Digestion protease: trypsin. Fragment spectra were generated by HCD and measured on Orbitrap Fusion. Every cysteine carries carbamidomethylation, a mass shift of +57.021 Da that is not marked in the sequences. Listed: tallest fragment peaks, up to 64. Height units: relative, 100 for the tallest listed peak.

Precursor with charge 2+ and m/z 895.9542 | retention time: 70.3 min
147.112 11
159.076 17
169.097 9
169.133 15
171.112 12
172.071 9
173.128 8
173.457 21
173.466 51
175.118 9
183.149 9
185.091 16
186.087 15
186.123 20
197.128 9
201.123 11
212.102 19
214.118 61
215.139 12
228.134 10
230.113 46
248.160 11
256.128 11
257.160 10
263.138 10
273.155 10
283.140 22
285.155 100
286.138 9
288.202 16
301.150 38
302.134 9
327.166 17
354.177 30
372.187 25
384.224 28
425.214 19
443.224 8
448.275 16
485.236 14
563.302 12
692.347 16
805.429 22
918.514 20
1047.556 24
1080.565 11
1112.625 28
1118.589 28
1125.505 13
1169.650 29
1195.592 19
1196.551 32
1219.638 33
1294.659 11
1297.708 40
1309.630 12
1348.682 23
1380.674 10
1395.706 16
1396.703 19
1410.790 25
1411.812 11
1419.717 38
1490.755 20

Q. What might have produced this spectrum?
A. SAAAAAETAELIEDSITK (confident, 99%)

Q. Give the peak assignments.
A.
  147.112 y1
  159.076 b2
  212.102 b3-H2O
  214.118 internal-AAA
  230.113 b3
  248.160 y2
  273.155 a4
  283.140 b4-H2O
  285.155 internal-AAAA
  301.150 b4
  302.134 internal-AET
  354.177 b5-H2O
  372.187 b5
  425.214 b6-H2O
  443.224 b6
  448.275 y4
  563.302 y5
  692.347 y6
  805.429 y7
  918.514 y8
  1047.556 y9
  1118.589 y10
  1219.638 y11
  1348.682 y12
  1419.717 y13
  1490.755 y14

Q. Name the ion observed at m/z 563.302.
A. Peak m/z 563.302 -> y5: the last 5 residues (DSITK), charge 1+.

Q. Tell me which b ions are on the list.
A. b2, b3, b4, b5 and b6.

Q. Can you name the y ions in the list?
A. y1, y2, y4, y5, y6, y7, y8, y9, y10, y11, y12, y13 and y14.

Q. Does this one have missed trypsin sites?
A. None.